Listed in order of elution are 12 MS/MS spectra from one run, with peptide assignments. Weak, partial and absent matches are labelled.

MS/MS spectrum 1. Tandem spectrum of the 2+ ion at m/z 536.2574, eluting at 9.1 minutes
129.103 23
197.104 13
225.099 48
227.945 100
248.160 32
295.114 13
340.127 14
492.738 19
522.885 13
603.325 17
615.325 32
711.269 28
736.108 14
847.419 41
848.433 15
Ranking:
#1 SHDQN(+0.98)QLTK: low
#2 SHDQNQ(+0.98)LTK: very low
#3 SHDQ(+0.98)NQLTK: very low
These differ only in where the modification sits.
Annotated peaks (top candidate): 129.10 y1-H2O, 197.10 a2, 225.10 b2, 248.16 y2, 340.13 b3, 492.74 y8^2, 711.27 b6, 847.42 y7

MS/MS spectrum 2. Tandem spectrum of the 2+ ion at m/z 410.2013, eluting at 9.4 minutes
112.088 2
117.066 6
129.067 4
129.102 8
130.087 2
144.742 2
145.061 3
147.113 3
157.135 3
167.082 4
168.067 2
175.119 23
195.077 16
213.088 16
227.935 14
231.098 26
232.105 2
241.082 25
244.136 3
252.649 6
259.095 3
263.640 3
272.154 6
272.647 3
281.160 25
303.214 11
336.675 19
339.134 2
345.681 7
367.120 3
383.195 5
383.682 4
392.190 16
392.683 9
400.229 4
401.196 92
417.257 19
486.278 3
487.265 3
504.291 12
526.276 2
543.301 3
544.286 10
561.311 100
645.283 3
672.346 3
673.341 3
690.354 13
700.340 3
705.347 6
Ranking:
#1 EEGSNKR: very high
Annotated peaks: 112.09 immonium R-NH3, 117.07 internal-GS-CO, 145.06 internal-GS, 175.12 y1, 231.10 a2, 241.08 b2-H2O, 244.14 y4-NH3^2, 252.65 y4^2, 259.10 b2, 272.15 y5-H2O^2, 272.65 y5-NH3^2, 281.16 y5^2, 303.21 y2, 336.68 y6-H2O^2, 345.68 y6^2, 400.23 y3-NH3, 401.20 p-H2O^2, 417.26 y3, 486.28 y4-H2O, 487.27 y4-NH3, 504.29 y4, 543.30 y5-H2O, 544.29 y5-NH3, 561.31 y5, 645.28 b6, 672.35 y6-H2O, 690.35 y6

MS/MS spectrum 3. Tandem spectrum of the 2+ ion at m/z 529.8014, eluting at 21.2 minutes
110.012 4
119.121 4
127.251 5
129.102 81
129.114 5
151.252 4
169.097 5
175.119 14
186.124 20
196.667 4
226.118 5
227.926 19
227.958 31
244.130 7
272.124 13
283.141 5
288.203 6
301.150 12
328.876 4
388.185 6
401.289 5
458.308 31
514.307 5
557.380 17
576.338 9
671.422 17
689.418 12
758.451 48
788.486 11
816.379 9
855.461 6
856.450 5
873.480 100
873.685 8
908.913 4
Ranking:
#1 GKN(+0.98)SNVGLIR: very high
Annotated peaks: 129.11 immonium R, 169.10 b2-NH3, 175.12 y1, 186.12 b2, 244.13 internal-KN(+0.98), 283.14 b3-H2O, 288.20 y2, 301.15 b3, 388.19 b4, 401.29 y3, 458.31 y4, 557.38 y5, 671.42 y6, 758.45 y7, 855.46 y8-H2O, 856.45 y8-NH3, 873.48 y8

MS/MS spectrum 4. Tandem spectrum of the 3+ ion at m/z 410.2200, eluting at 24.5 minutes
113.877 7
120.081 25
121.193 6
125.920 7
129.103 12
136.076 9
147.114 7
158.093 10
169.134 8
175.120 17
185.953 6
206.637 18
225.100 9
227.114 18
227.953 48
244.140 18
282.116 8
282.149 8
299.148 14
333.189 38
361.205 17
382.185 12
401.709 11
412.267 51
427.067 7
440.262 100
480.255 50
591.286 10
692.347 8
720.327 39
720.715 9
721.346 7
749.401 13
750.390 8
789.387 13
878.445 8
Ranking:
#1 SRPVPT(-18.01)EFSAR: low
#2 SRPVPTE(-18.01)FSAR: very low
These differ only in where the modification sits.
Annotated peaks (top candidate): 120.08 immonium F, 158.09 y1-NH3, 175.12 y1, 227.11 b2-NH3, 244.14 b2, 333.19 y3, 412.27 a4, 440.26 b4, 480.26 y4, 591.29 y5-H2O, 692.35 y6, 749.40 b7, 789.39 y7, 878.45 b8-H2O

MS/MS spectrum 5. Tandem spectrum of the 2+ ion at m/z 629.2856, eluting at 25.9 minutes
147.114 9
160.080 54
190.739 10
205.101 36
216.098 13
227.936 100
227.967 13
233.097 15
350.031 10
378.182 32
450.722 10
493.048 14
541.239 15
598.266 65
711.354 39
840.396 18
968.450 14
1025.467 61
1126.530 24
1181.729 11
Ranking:
#1 MTGGAELGYGC(+71.04)K: moderate
Annotated peaks: 147.11 y1, 205.10 a2, 216.10 internal-TGG, 233.10 b2, 378.18 y3, 541.24 y4, 598.27 y5, 711.35 y6, 840.40 y7, 968.45 y9, 1025.47 y10, 1126.53 y11

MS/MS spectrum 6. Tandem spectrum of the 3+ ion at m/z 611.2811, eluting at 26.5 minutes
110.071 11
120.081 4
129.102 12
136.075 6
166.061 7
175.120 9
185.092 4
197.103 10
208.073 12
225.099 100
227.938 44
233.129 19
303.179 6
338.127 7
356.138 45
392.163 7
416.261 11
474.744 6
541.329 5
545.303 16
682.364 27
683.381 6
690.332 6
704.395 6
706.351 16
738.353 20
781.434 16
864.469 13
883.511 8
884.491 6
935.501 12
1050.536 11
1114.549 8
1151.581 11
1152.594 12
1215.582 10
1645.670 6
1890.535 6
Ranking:
#1 SHMPYTDAM(+15.99)VHEIQR isolated at M+1: very high
Annotated peaks: 110.07 immonium H, 136.08 immonium Y, 175.12 y1, 197.10 a2, 225.10 b2, 303.18 y2, 338.13 b3-H2O, 356.14 b3, 392.16 internal-MPY, 416.26 y3, 545.30 y4, 682.36 y5, 706.35 y12-CH4SO^2, 738.35 y12^2, 781.43 y6, 864.47 y7-CH4SO, 1050.54 y9-CH4SO, 1151.58 y10-CH4SO, 1152.59 y10-CH4SO iso1, 1215.58 y10

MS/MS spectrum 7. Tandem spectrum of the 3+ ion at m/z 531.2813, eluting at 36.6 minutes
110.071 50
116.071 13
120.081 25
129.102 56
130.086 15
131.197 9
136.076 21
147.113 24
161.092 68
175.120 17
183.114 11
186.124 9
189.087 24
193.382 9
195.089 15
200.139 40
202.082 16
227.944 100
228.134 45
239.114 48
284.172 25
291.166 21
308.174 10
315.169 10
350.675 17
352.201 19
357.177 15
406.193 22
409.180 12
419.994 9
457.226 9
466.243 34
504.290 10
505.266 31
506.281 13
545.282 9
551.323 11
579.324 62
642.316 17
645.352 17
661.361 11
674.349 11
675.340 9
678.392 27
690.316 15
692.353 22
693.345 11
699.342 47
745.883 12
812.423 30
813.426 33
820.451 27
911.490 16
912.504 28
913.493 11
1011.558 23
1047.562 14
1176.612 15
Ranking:
#1 TSNLENIKFAW(+3.99)HK: high
Annotated peaks: 110.07 immonium H, 120.08 immonium F, 129.10 y1-H2O, 130.09 y1-NH3, 147.11 y1, 161.09 a2, 189.09 b2, 284.17 y2, 315.17 internal-SNL, 357.18 internal-NLE, 457.23 y3-NH3, 545.28 y4, 645.35 y10^2, 692.35 y5, 745.88 y12^2, 820.45 y6, 1047.56 b9, 1176.61 y9

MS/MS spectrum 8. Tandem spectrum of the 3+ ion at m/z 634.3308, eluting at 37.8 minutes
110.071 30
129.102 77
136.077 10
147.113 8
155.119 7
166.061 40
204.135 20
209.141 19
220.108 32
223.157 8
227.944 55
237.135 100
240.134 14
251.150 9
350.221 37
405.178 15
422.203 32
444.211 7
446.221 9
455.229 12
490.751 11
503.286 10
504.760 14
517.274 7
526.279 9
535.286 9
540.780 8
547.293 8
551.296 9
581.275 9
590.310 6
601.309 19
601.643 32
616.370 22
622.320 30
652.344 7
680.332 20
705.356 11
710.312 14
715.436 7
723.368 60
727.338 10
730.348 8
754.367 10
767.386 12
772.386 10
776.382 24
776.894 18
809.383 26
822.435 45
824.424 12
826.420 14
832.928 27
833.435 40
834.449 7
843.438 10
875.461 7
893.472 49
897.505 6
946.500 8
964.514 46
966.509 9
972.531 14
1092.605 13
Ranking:
#1 VHLSNEEKAAVTSLW(+31.99)GK: high
Annotated peaks: 110.07 immonium H, 129.10 y1-H2O, 147.11 y1, 204.14 y2, 209.14 a2, 223.16 internal-HL-CO, 237.14 b2, 251.15 internal-HL, 350.22 b3, 405.18 y3-NH3, 422.20 y3, 444.21 internal-LSNE, 504.76 b9^2, 517.27 y4-H2O, 535.29 y4, 551.30 b5, 601.31 y16^3, 601.64 y16^3 iso1, 622.32 y5, 652.34 a6, 680.33 b6, 705.36 y6-H2O, 723.37 y6, 767.39 y14-H2O^2, 776.38 y14^2, 809.38 b7, 822.44 y7, 824.42 y15-NH3^2, 832.93 y15^2, 833.44 y15^2 iso1, 875.46 y8-H2O, 893.47 y8, 946.50 y9-H2O, 964.51 y9, 1092.61 y10

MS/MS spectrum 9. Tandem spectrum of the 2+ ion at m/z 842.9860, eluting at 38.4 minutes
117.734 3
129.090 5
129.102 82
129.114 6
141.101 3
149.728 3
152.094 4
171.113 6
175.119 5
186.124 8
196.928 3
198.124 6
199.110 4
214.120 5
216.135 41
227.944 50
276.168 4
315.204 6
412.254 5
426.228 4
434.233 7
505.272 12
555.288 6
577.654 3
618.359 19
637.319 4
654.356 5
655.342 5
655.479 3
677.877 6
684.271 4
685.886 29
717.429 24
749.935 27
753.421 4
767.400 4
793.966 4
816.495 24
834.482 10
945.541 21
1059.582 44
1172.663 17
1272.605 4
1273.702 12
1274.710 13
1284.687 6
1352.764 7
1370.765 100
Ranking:
#1 VSKPTLNEVVIASATR: very high
Annotated peaks: 129.11 immonium R, 171.11 internal-PT-CO, 175.12 y1, 198.12 internal-SK-H2O, 199.11 internal-PT, 216.14 internal-SK, 276.17 y2, 315.20 b3, 412.25 b4, 434.23 y4, 505.27 y5, 618.36 y6, 685.89 y13^2, 717.43 y7, 749.94 y14^2, 816.50 y8, 834.48 p-NH3^2, 945.54 y9, 1059.58 y10, 1172.66 y11, 1273.70 y12, 1274.71 y12 iso1, 1352.76 y13-H2O, 1370.77 y13

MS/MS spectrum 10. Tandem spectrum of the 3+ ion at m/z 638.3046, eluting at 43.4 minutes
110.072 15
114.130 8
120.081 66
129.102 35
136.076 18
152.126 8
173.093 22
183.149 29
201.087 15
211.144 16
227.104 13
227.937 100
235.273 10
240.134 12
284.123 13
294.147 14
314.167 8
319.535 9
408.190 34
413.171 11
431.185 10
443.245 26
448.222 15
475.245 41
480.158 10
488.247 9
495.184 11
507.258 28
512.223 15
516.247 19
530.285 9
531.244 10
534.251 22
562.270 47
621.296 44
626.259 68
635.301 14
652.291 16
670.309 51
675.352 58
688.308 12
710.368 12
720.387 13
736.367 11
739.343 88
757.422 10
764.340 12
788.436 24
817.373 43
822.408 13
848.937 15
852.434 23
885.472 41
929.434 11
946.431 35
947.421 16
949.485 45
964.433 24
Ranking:
#1 EATEKEFEPLLNW(+31.99)M(+15.99)K: high
Annotated peaks: 120.08 immonium F, 129.10 y1-H2O, 173.09 a2, 183.15 internal-PL-CO, 201.09 b2, 211.14 internal-PL, 227.10 internal-EP, 284.12 b3-H2O, 294.15 y2, 413.17 b4-H2O, 431.19 b4, 443.25 y7-CH4SO^2, 448.22 y3-CH4SO, 475.25 y7^2, 480.16 internal-NW(+31.99)M(+15.99), 495.18 y3-NH3, 512.22 y3, 531.24 b9^2, 626.26 y4, 670.31 b6-H2O, 675.35 y5-CH4SO, 688.31 b6, 739.34 y5, 788.44 y6-CH4SO, 817.37 b7-H2O, 852.43 y6, 946.43 b8-H2O, 949.49 y7, 964.43 b8

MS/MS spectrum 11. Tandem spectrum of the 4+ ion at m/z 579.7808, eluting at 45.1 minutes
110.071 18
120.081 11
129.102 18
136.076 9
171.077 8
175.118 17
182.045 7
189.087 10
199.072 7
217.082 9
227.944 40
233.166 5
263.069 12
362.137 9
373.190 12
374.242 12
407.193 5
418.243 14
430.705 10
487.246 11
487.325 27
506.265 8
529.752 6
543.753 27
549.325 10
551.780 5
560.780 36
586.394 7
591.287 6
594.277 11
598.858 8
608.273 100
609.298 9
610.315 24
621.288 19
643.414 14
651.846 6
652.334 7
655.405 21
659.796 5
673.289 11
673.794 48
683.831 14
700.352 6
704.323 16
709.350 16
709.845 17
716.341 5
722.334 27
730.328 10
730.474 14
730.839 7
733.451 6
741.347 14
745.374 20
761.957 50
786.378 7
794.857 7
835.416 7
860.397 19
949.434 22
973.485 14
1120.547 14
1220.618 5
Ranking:
#1 KYDVDTLDM(+15.99)VFLDHW(+3.99)KDR: high
Annotated peaks: 110.07 immonium H, 120.08 immonium F, 136.08 immonium Y, 175.12 y1, 362.14 internal-DM(+15.99)V, 373.19 y5^2, 407.19 b3, 418.24 y3, 430.71 y6^2, 487.25 y7^2, 506.27 b4, 551.78 y8-H2O^2, 560.78 y8^2, 591.29 y4-NH3, 610.32 y9^2, 621.29 b5, 683.83 y10^2, 704.32 b6-H2O, 709.35 y11-CH4SO^2, 709.85 y11-CH4SO^2 iso1, 722.33 b6, 741.35 y11^2, 745.37 y5, 786.38 b13^2, 835.42 b7, 860.40 y6, 973.49 y7, 1120.55 y8

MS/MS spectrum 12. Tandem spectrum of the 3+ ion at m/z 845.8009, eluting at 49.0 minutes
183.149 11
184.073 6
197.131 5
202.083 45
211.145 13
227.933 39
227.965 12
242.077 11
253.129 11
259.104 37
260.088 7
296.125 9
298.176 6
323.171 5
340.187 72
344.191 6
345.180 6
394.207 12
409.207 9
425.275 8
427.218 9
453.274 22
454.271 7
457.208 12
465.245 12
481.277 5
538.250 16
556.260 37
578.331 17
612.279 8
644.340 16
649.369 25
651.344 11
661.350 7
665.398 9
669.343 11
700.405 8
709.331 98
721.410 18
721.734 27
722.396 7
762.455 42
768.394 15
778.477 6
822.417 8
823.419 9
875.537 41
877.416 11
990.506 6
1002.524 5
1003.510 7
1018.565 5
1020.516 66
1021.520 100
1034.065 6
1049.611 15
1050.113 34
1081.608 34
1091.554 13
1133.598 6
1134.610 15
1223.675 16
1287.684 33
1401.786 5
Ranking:
#1 NSGLPPGAAAIALLPVTLDTPM(+15.99)NRK isolated at M+2: high
Annotated peaks: 184.07 b2-H2O, 202.08 b2, 242.08 b3-NH3, 259.10 b3, 644.34 y11^2, 661.35 y5, 877.42 y7, 990.51 y8, 1049.61 y21-CH4SO^2, 1050.11 y21-CH4SO^2 iso1, 1081.61 y21^2, 1091.55 y9, 1223.68 y11-CH4SO, 1287.68 y11

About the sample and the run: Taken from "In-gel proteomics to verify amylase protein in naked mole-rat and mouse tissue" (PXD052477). Species listed for the study: Mus musculus and Heterocephalus glaber. The sample: extract: in-gel tryptic digest. The digest was prepared with trypsin. How were the spectra acquired? On Orbitrap Exploris 480, using HCD.